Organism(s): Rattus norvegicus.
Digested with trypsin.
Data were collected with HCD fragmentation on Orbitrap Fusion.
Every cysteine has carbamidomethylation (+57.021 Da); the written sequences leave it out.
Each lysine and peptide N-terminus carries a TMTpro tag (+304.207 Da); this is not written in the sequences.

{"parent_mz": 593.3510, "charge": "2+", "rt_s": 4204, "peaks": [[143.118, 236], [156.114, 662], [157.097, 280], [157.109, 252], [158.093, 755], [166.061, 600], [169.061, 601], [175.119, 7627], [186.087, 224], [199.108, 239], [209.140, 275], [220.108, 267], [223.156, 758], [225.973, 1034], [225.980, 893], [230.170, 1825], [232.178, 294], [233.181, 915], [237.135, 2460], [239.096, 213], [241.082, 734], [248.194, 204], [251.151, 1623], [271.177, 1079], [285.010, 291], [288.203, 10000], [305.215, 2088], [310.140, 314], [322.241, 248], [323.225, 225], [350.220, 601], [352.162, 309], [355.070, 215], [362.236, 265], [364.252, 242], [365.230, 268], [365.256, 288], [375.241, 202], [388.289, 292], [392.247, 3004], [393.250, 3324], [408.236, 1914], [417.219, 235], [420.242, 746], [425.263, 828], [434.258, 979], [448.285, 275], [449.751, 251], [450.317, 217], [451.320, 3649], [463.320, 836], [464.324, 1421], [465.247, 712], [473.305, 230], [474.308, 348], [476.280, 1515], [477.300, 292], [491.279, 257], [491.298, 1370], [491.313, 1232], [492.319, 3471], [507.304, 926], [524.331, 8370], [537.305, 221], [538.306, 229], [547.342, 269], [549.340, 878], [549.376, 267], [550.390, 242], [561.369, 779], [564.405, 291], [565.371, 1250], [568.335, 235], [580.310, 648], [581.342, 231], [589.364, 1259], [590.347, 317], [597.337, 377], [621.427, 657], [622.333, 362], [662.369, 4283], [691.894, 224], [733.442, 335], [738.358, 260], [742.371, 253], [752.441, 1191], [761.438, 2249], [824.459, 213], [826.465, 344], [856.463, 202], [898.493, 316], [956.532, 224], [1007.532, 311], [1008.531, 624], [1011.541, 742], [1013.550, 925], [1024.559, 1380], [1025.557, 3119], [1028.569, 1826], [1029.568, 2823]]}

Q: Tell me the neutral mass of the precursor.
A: (m/z − 1.00728) × 2 = 1184.687 Da.

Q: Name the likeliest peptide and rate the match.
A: ELDVHLR (prob. 98%)

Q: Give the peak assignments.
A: y1-H2O (157.109) | y1-NH3 (158.093) | y1 (175.119) | y2-NH3 (271.177) | y2 (288.203) | whole tag (305.215) | int(VHL) (350.220) | int(DVH) (352.162) | y3-NH3 (408.236) | y3 (425.263) | b1 (434.258) | b5^2+ (449.751) | int(LDVH) (465.247) | y4-NH3 (507.304) | y4 (524.331) | b2 (547.342) | y5-NH3 (622.333) | b3 (662.369) | a4 (733.442) | y6 (752.441) | b4 (761.438) | b5 (898.493)

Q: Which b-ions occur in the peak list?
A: b1, b2, b3, b4 and b5.

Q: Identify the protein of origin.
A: Membrane-associated guanylate kinase, WW and PDZ domain-containing protein 2 (Magi2, O88382), residues 776 to 782.